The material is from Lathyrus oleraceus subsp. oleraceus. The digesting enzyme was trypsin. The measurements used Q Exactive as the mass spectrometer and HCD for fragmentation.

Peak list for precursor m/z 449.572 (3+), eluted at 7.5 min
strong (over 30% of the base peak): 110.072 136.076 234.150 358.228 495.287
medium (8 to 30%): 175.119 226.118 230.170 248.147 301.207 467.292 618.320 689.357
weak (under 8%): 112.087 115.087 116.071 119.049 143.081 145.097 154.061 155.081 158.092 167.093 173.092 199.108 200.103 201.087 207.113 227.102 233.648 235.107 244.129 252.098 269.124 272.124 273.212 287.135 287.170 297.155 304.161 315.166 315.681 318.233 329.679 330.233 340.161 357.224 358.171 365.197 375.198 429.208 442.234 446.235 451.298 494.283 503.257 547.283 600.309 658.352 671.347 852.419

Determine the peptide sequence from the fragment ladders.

Converting the precursor at m/z 449.572 (3+) to neutral mass gives 1345.694 Da.

We read the y series from the C-terminus, starting from water plus a proton (19.018):
y1 175.119: +156.101 = R
y2 304.161: +129.042 = E
y3 375.198: +71.037 = A
y4 446.235: +71.037 = A
y5 547.283: +101.048 = T
y6 618.320: +71.037 = A
y7 689.357: +71.037 = A
y8 852.419: +163.062 = Y
From the last y ion to the whole peptide (MH+): 494.28 = perhaps H + Q, after taking off the terminal +229.16 (order unknown)

b ions, from the N-terminus, starting at a proton (1.007):
b1 301.207: +300.200 = A with the terminal +229.16
b2 358.228: +57.021 = G
b3 495.287: +137.059 = H
b4 658.352: +163.065 = Y

Calculated mass 1345.694 Da; matched peptide [TMT6plex]-AGHYAATAAER.

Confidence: very strong, 99%
Fragment annotation:
110.072 imm(H)
112.087 imm(R-NH3)
115.087 int(AA-CO)
136.076 imm(Y)
143.081 int(AA)
145.097 int(AT-CO)
155.081 int(AT-H2O)
158.092 y1-NH3
173.092 int(AT)
175.119 y1
201.087 int(AE)
207.113 int(YA-CO)
226.118 int(AAT-H2O)
230.170 intact tag
235.107 int(YA)
244.129 int(AAT)
248.147 b3++
272.124 int(AAE)
273.212 a1
287.135 y2-NH3
301.207 b1
304.161 y2
315.166 int(AATA)
329.679 b4++
330.233 a2
358.171 y3-NH3
358.228 b2
365.197 b5++
375.198 y3
429.208 y4-NH3
442.234 b7-H2O++
446.235 y4
467.292 a3
495.287 b3
547.283 y5
600.309 y6-H2O
618.320 y6
658.352 b4
671.347 y7-H2O
689.357 y7
852.419 y8